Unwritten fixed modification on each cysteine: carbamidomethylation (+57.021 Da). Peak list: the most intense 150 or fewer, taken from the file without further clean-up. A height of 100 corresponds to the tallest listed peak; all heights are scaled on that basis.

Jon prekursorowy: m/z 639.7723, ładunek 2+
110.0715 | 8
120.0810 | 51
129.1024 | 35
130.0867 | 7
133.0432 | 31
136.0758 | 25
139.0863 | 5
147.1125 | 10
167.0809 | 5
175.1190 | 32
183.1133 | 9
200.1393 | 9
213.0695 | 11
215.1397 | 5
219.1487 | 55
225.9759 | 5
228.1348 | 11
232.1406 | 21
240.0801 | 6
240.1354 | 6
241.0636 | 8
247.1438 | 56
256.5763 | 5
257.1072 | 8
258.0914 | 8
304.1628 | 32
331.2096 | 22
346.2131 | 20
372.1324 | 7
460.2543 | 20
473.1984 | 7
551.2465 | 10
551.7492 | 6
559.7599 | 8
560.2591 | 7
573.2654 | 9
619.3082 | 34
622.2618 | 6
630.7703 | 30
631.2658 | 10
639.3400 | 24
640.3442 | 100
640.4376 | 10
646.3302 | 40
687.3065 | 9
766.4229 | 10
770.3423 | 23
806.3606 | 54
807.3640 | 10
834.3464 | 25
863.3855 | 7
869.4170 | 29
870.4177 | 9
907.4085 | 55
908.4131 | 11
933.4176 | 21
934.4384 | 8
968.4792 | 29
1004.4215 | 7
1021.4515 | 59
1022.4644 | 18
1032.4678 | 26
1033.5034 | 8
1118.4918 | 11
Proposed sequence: CPNTCWEVGR
Match probability: 0.99
Lower-ranked matches: none in contention
PTMs: only the fixed ones; Chemical formula: C52H79N17O17S2; Calculated monoisotopic mass: 1277.5281 Da; Precursor mass error: +1.5 ppm; Share of listed intensity explained: 35%; Cleavages seen: 9 of 9; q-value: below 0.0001; Residues whose order the peaks leave open: none
Annotation:
133.0432	a1
175.1190	y1
232.1406	y2
240.0801	b2-18
258.0914	b2
331.2096	y3
372.1324	b3
460.2543	y4
551.2465	y9-17(2+)
551.7492	y9-17(2+) 13C
559.7599	y9(2+)
560.2591	y9(2+) 13C
630.7703	parent-18(2+)
646.3302	y5
806.3606	y6
807.3640	y6 13C
907.4085	y7
908.4131	y7 13C
1004.4215	y8-17
1021.4515	y8

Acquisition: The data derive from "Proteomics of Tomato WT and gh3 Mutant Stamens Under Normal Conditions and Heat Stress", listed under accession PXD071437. Sampled organism(s): Solanum lycopersicum. Sample conditions: strain: Micro-Tom; material: stamens from 10 mm floral buds. Proteolysis was carried out with trypsin. Spectra were acquired on Q Exactive.